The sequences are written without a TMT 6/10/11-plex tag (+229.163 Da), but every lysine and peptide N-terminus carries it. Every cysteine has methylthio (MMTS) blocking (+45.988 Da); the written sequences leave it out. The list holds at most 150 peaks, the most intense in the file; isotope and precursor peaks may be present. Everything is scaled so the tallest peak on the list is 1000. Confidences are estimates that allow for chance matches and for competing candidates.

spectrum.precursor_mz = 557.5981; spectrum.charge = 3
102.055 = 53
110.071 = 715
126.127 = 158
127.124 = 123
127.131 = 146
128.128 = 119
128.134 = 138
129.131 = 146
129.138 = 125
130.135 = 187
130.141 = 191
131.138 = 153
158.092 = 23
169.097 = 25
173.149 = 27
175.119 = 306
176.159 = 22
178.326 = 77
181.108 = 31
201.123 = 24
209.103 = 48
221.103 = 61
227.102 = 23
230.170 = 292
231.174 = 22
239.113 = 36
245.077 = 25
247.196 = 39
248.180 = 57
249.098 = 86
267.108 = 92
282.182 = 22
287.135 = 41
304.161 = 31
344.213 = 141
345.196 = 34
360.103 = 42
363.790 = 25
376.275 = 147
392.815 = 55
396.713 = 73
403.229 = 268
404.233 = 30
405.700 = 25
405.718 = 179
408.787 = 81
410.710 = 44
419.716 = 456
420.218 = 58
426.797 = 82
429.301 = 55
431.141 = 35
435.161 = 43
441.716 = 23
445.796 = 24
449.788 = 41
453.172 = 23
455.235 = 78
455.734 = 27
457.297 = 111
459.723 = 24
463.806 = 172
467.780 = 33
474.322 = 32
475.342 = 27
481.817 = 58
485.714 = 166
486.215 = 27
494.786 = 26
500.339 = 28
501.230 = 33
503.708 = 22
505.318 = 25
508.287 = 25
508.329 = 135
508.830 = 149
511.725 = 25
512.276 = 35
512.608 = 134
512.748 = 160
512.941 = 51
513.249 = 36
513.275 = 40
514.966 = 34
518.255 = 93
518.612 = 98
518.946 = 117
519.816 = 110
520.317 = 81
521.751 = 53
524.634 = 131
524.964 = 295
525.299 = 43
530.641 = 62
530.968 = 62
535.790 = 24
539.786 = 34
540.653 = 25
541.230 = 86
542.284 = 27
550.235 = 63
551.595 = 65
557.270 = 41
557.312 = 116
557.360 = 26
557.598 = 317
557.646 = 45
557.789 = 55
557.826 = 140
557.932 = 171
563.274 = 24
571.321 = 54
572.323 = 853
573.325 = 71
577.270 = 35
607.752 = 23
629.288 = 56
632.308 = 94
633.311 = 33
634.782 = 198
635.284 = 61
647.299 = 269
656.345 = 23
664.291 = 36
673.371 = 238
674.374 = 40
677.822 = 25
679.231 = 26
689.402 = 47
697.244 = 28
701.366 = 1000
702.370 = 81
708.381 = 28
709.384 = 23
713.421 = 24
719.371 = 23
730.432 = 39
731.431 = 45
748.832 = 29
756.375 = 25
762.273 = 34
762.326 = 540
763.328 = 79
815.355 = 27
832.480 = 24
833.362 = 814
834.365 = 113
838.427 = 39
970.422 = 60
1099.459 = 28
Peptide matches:
* NIDEHAN[Deamidated]EDVER: confident, 99%
Molecular formula: C65[13C]4H108N19[15N]O28
Theoretical neutral mass: 1669.7746 Da
Precursor mass error: -1.3 ppm
Backbone bonds with an ion: 11 of 11
Source protein: Ras-related protein Rab-10 (Rab10, P61027)
Taxon: Mus musculus
Measured neutral mass: 1669.772 Da
Order taken from the database: none
Annotated peaks: 701.366 -> b4; 572.323 -> b3; 833.362 -> y7; 110.071 -> imm(H); 762.326 -> y6; 419.716 -> b5(2+); 557.598 -> parent(3+); 175.119 -> y1; 230.170 -> cleaved tag; 647.299 -> y5; 403.229 -> y3; 673.371 -> a4; 634.782 -> b9(2+); 130.141 -> tag reporter; 130.135 -> tag reporter; 485.714 -> y8(2+); 512.748 -> b7(2+); 126.127 -> tag reporter; 131.138 -> tag reporter; 129.131 -> tag reporter; 127.131 -> tag reporter; 344.213 -> b1; 128.134 -> tag reporter; 129.138 -> tag reporter; 127.124 -> tag reporter; 128.128 -> tag reporter; 834.365 -> y7 13C; 457.297 -> b2; 518.255 -> y4; 267.108 -> int EH; 249.098 -> int EH-H2O; 541.230 -> y9-H2O(2+); 702.370 -> b4 13C; 763.328 -> y6 13C; 455.235 -> b6(2+); 573.325 -> b3 13C; 551.595 -> parent-H2O(3+); 550.235 -> y9(2+); 635.284 -> b9(2+) 13C; 970.422 -> y8; 420.218 -> b5(2+) 13C; 629.288 -> y5-H2O; 429.301 -> a2; 102.055 -> imm(E); 209.103 -> int HA; 410.710 -> b5-H2O(2+); 360.103 -> int N[Deamidated]ED; 287.135 -> y2-NH3; 674.374 -> a4 13C; 838.427 -> b5; 664.291 -> y11(2+); 513.249 -> b7(2+) 13C; 239.113 -> int EH-CO; 431.141 -> int AN[Deamidated]ED; 577.270 -> b8(2+); 501.230 -> y4-NH3; 304.161 -> y2; 181.108 -> int HA-CO; 404.233 -> y3 13C; 748.832 -> b11(2+); 1099.459 -> y9; 486.215 -> y8(2+) 13C; 815.355 -> y7-H2O; 455.734 -> b6(2+) 13C; 245.077 -> int DE; 607.752 -> y10(2+); 158.092 -> y1-NH3; 453.172 -> int DEHA; 231.174 -> cleaved tag 13C

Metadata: Organism(s): Mus musculus. Peptides were generated by digestion with trypsin. Which instrument? Orbitrap Fusion Lumos.